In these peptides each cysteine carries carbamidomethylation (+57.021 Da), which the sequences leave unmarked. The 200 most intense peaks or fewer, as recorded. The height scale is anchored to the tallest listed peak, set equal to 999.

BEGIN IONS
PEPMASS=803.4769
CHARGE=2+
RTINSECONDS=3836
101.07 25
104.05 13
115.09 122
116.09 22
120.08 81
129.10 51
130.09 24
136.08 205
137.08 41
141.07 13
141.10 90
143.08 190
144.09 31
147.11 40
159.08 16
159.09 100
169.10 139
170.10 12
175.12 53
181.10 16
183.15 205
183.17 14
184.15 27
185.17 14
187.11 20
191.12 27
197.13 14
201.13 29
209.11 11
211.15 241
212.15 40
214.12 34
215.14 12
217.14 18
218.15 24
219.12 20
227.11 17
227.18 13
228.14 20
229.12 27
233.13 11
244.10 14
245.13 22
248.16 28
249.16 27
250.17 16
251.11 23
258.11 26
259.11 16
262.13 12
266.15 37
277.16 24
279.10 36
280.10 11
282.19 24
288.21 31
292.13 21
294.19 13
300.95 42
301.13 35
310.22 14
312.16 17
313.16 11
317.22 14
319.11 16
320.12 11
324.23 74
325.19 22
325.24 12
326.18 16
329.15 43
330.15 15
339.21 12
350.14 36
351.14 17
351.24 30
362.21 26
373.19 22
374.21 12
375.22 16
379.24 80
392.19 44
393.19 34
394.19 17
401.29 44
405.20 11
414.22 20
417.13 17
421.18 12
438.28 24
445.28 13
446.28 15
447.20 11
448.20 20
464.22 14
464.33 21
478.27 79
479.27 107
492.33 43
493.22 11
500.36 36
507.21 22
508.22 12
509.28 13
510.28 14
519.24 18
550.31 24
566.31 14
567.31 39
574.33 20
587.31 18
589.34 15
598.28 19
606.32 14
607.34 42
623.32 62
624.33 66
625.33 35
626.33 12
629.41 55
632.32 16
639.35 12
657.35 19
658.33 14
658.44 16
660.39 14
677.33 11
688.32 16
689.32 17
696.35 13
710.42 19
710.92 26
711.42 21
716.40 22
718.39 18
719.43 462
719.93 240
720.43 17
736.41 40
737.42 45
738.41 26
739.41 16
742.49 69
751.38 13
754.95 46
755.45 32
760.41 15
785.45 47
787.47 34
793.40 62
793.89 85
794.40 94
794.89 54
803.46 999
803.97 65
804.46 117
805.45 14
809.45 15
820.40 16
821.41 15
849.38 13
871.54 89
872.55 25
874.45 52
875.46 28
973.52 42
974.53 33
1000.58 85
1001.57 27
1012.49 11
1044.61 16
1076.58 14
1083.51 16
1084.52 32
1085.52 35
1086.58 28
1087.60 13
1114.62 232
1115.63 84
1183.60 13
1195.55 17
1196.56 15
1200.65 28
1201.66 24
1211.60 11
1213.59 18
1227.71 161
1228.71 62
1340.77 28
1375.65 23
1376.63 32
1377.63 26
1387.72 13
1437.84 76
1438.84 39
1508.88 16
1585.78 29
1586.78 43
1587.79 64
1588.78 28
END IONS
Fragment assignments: a2 141.10, b2 169.10, b2 13C 170.10, y1 175.12, b3 266.15, APL internal 282.19, y2 288.21, PLL internal 324.23, PLL internal 13C 325.24, a4 351.24, b4 379.24, y3 401.29, PLLN internal 438.28, a5 464.33, b5 492.33, y4 500.36, b6-NH3 589.34, y5 629.41, y12-H2O 2+ 710.42, y12-NH3 2+ 710.92, y12-NH3 2+ 13C 711.42, b7-NH3 718.39, y12 2+ 719.43, y12 2+ 13C 719.93, y12 2+ 13C2 720.43, y6 742.49, y13 2+ 754.95, y13 2+ 13C 755.45, y7 871.54, y7 13C 872.55, y8 1000.58, y8 13C 1001.57, y9 1114.62, y9 13C 1115.63, y10 1227.71, y10 13C 1228.71, y12 1437.84, y12 13C 1438.84, y13 1508.88
Candidate: PAPLLNEEIEVILR, probability 99%
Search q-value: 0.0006
Taxon: Carnobacterium maltaromaticum
Residues whose order the peaks leave open: none

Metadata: Sample details: material: bacterial cells; medium: meat simulation medium; time: exponential growth phase. The proteins were cleaved with trypsin. For these measurements the instrument was Q Exactive HF-X and fragmentation was done by HCD.